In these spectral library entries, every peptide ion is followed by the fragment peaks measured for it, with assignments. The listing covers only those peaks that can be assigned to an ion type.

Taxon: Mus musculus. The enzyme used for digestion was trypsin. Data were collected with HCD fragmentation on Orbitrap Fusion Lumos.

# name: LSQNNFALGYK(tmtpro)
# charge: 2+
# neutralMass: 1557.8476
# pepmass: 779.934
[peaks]
m/z = 1002.591 | h = 10 | ion = y(6)
m/z = 856.530 | h = 38 | ion = y(5) 13C
m/z = 855.527 | h = 37 | ion = y(5)
m/z = 784.490 | h = 46 | ion = y(4)
m/z = 687.313 | h = 5 | ion = b(6)-NH3
m/z = 671.406 | h = 100 | ion = y(3)
m/z = 614.384 | h = 24 | ion = y(2)
m/z = 540.240 | h = 10 | ion = b(5)-NH3
m/z = 504.222 | h = 4 | ion = int QNNF
m/z = 451.320 | h = 63 | ion = y(1)
m/z = 447.199 | h = 5 | ion = int NNFA
m/z = 444.184 | h = 4 | ion = int SQNN
m/z = 376.162 | h = 13 | ion = int NNF
m/z = 357.152 | h = 6 | ion = int QNN
m/z = 333.156 | h = 5 | ion = int NFA
m/z = 311.172 | h = 6 | ion = b(3)-H2O
m/z = 305.214 | h = 12 | ion = tag ion
m/z = 262.119 | h = 5 | ion = int NF
m/z = 243.109 | h = 8 | ion = int QN
m/z = 229.093 | h = 11 | ion = int NN
m/z = 216.098 | h = 12 | ion = int SQ
m/z = 201.124 | h = 4 | ion = b(2)
m/z = 198.088 | h = 3 | ion = int SQ-H2O
m/z = 183.113 | h = 4 | ion = b(2)-H2O
m/z = 120.081 | h = 6 | ion = immonium F
m/z = 101.071 | h = 19 | ion = immonium Q
Posterior probability: 0.99

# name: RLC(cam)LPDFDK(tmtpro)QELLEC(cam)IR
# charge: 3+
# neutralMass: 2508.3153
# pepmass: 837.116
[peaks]
m/z = 1017.483 | h = 73 | ion = b(8)
m/z = 1000.460 | h = 15 | ion = b(8)-NH3
m/z = 910.491 | h = 26 | ion = b(12)^2+
m/z = 877.975 | h = 27 | ion = y(11)^2+
m/z = 853.947 | h = 21 | ion = b(11)^2+
m/z = 845.433 | h = 13 | ion = b(11)-NH3^2+
m/z = 803.445 | h = 28 | ion = y(6)
m/z = 789.424 | h = 15 | ion = b(10)^2+
m/z = 755.386 | h = 100 | ion = b(6)
m/z = 746.926 | h = 35 | ion = y(9)^2+
m/z = 738.361 | h = 17 | ion = b(6)-NH3
m/z = 543.306 | h = 31 | ion = b(4)
m/z = 526.281 | h = 14 | ion = b(4)-NH3
m/z = 515.312 | h = 24 | ion = a(4)
m/z = 448.234 | h = 46 | ion = y(3)
m/z = 430.223 | h = 12 | ion = b(3)
m/z = 413.196 | h = 15 | ion = b(3)-NH3
m/z = 305.214 | h = 28 | ion = tag ion
m/z = 288.203 | h = 14 | ion = y(2)
m/z = 253.166 | h = 12 | ion = b(2)-NH3
m/z = 175.119 | h = 58 | ion = y(1)
m/z = 120.081 | h = 16 | ion = immonium F
Posterior probability: 0.99

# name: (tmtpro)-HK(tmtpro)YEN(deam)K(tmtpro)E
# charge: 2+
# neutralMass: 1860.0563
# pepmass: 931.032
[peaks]
m/z = 1281.708 | h = 93 | ion = b(5)
m/z = 1166.680 | h = 43 | ion = b(4)
m/z = 1037.637 | h = 34 | ion = b(3)
m/z = 987.490 | h = 56 | ion = y(5)
m/z = 874.570 | h = 52 | ion = b(2)
m/z = 695.386 | h = 32 | ion = y(3)
m/z = 580.363 | h = 100 | ion = y(2)
m/z = 442.272 | h = 42 | ion = b(1)
m/z = 414.279 | h = 29 | ion = a(1)
m/z = 305.214 | h = 40 | ion = tag ion
Posterior probability: 0.90